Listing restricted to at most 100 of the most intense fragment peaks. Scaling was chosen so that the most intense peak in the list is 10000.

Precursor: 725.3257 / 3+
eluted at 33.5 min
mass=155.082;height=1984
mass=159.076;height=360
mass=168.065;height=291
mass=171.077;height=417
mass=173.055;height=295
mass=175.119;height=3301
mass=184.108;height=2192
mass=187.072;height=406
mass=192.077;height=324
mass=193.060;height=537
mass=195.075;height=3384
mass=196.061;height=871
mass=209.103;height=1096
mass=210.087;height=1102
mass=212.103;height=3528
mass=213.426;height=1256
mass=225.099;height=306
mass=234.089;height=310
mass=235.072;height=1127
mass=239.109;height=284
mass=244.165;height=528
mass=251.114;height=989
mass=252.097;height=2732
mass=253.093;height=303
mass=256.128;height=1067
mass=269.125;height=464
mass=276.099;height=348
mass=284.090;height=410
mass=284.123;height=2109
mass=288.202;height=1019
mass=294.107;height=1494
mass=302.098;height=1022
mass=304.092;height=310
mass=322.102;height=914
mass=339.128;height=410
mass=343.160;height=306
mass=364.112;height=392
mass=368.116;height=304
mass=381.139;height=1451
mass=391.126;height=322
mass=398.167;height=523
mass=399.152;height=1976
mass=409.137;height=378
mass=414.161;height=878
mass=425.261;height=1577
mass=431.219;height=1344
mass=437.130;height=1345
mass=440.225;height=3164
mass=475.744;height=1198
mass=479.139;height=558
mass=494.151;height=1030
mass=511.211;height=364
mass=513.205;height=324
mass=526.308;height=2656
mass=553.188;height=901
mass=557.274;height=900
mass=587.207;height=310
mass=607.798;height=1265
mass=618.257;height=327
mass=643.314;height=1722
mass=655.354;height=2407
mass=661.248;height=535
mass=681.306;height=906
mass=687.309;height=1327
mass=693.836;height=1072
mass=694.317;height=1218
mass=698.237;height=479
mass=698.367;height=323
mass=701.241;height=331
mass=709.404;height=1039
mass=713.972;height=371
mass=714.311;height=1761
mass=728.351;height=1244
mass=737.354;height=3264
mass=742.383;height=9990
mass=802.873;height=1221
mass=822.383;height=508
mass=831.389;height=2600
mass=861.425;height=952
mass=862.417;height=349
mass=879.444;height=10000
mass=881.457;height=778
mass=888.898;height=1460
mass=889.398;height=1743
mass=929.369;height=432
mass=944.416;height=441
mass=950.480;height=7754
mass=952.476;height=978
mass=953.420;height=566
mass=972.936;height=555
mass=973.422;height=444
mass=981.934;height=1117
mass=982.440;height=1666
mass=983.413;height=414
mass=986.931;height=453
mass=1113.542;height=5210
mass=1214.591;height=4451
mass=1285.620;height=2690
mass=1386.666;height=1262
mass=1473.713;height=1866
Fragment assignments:
internal PG	155.082
internal GE-CO	159.076
internal DG	173.055
y1	175.119
a2	184.108
internal GE	187.072
b2-NH3	195.075
internal AH	209.103
b2	212.103
internal HS	225.099
b3-H2O	251.114
b3-NH3	252.097
b3	269.125
internal GMS	276.099
internal GED-H2O	284.090
internal PGE	284.123
y2	288.202
internal GED	302.098
b4-NH3	381.139
internal DGMS	391.126
b4	398.167
internal PGED	399.152
y3	425.261
y7-H2O++	431.219
y7++	440.225
y8++	475.744
y4	526.308
b6-NH3	553.188
y9++	557.274
y10++	607.798
y11++	643.314
y5	655.354
y19+++	687.309
y12++	693.836
y13-H2O++	728.351
y13++	737.354
y6	742.383
y14++	802.873
y15-H2O++	822.383
y15++	831.389
y7-H2O	861.425
y7-NH3	862.417
y7	879.444
y16++	888.898
y16++ 13C	889.398
y17-H2O++	944.416
y8	950.480
y17++	953.420
y18-H2O++	972.936
y18-NH3++	973.422
y18++	981.934
y18++ 13C	982.440
y9	1113.542
y10	1214.591
y11	1285.620
y12	1386.666
y13	1473.713
First choice: NPGEDGMSTATYAHSETHIR
Reliability: almost certain, 99%
Mods: none
Elemental formula: C89H136N28O34S
Monoisotopic mass: 2172.9494 Da
Backbone bonds with an ion: 19 of 19
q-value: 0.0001

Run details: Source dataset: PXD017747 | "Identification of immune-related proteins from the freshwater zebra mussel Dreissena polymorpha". Biological source: Dreissena polymorpha. The digest was prepared with trypsin. The instrument used was Q Exactive HF.